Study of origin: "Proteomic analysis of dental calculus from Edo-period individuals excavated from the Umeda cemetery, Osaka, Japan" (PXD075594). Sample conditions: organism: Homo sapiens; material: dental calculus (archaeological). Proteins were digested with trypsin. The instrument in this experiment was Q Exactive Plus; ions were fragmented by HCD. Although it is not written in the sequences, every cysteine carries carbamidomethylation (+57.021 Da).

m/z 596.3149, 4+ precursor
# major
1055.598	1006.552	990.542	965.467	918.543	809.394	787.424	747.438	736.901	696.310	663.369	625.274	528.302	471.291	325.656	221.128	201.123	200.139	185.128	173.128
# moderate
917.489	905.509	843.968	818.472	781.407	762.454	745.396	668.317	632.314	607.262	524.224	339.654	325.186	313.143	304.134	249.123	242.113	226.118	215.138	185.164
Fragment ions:
m/z 471.291: y5+
m/z 762.454: y7+ +YK
m/z 918.543: y9+ +GV
m/z 1055.598: y10+ +H
m/z 528.302: y10++
m/z 663.369: y13++ +GNV
m/z 736.901: y14++ +F
m/z 787.424: y15++ +T
m/z 843.968: y16++ +L
m/z 524.224: b4+
m/z 625.274: b5+ +T
m/z 313.143: b5++
m/z 696.310: b6+ +A
m/z 809.394: b7+ +L
m/z 607.262: b5-H2O+
m/z 304.134: b5-H2O++
m/z 632.314: b6-CH4SO+
m/z 339.654: b6-H2O++
m/z 745.396: b7-CH4SO+
m/z 668.317: a6+
m/z 185.128: int(AL)
m/z 215.138: int(LT)
m/z 221.128: int(TF-CO)
m/z 226.118: int(PGA)
m/z 249.123: int(TF)
m/z 325.186: int(PGAV)
Hits: {"GRYM[Oxidation]TALTFGNVHGVYKPGAVK": "90%"}
Calculated mass: 2381.2314 Da
Neutral mass: 2381.230 Da
Residues the ladder does not order: G1-M4, G10-V12, G14-V15, Y16-K17, P18-K22